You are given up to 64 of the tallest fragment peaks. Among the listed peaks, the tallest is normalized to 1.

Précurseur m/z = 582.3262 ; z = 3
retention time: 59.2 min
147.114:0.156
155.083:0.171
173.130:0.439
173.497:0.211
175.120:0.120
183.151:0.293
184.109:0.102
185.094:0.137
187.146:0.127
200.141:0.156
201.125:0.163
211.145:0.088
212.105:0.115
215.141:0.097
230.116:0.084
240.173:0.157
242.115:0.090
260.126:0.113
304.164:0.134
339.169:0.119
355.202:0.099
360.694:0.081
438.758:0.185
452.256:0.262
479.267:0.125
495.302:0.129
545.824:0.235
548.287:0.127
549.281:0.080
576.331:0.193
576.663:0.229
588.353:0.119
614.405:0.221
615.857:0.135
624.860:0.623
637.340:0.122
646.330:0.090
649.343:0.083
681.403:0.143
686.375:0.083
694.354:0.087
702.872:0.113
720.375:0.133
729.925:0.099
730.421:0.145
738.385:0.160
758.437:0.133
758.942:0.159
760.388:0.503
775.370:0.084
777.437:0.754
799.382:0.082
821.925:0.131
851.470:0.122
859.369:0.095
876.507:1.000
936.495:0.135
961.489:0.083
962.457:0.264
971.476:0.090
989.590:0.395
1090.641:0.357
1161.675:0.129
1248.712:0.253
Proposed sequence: QTGPISATLVM[Dioxidation]TRPIK, probability 90%
Mods: dioxidation on M11 | Molecular formula: C75H133N21O24S | Calculated mass: 1743.9553 Da | Intensity explained: 68% | Cleavages seen: 11 of 15 | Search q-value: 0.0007
Peak annotations: 876.507 is y7, 777.437 is y6, 624.860 is y11(2+), 173.130 is internal IS-28, 989.590 is y8, 1090.641 is y9, 183.151 is internal PI-28, 1248.712 is y11, 545.824 is y9(2+), 576.663 is precursor-18(3+) 13C, 614.405 is y5, 576.331 is precursor-18(3+), 438.758 is y7(2+), 155.083 is internal GP, 201.125 is internal IS, 738.385 is b8-18, 758.942 is y14(2+) 13C, 147.114 is y1, 730.421 is y13(2+) 13C, 681.403 is y12(2+), 615.857 is y11-18(2+), 758.437 is y14(2+), 1161.675 is y10, 495.302 is y8(2+), 187.146 is internal TL-28, 479.267 is b5-18, 637.340 is b7-18, 851.470 is b9-18, 212.105 is b2-18, 260.126 is internal SAT, 355.202 is internal GPIS, 729.925 is y13(2+), 215.141 is internal TL, 242.115 is internal SAT-18, 211.145 is internal PI, 230.116 is b2

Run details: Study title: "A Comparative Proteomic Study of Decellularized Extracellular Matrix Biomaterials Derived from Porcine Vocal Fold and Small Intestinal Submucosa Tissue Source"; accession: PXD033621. The sample was obtained from Sus scrofa. Conditions of this sample: material: small intestinal submucosa; treatment: decellularized (commercial). The proteins were cleaved with trypsin. Measurements were performed with Orbitrap Fusion as the instrument.